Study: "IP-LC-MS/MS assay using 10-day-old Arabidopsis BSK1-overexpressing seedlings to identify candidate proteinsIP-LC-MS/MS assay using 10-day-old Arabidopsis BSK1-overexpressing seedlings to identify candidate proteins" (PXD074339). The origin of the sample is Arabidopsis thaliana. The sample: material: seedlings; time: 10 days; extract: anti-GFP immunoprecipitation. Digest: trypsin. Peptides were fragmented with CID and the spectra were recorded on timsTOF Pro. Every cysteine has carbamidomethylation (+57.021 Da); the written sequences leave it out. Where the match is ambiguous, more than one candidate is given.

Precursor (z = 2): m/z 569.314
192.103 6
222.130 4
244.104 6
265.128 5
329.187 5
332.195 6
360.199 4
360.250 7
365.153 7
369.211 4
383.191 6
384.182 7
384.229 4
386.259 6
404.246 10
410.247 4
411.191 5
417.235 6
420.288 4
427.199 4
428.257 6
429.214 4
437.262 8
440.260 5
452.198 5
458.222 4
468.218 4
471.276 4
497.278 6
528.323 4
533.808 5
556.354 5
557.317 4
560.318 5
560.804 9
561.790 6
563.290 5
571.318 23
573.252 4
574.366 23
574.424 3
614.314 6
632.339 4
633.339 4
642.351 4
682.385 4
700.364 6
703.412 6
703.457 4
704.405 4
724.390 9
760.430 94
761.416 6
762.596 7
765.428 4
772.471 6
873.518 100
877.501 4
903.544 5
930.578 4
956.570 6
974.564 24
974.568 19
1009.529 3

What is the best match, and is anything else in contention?
YTLGEGLEKK [very strong, 99%]

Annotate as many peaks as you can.
m/z 574.366: y_5
m/z 703.412: y_6 +E
m/z 760.430: y_7 +G
m/z 873.518: y_8 +L
m/z 437.262: y_8++
m/z 974.564: y_9 +T
m/z 556.354: y_5-H2O
m/z 428.257: y_8-H2O++
m/z 360.199: b_3-H2O
m/z 560.318: p-H2O++
m/z 560.804: p-NH3++

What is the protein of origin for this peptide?
Polyprotein of EF-Ts, chloroplastic (PETs, Q9SZD6), residues 709 to 718; the same sequence is also encoded elsewhere (other genes: 1).

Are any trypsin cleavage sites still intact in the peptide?
1 skipped, after K9.

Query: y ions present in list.
y5, y6, y7, y8 and y9.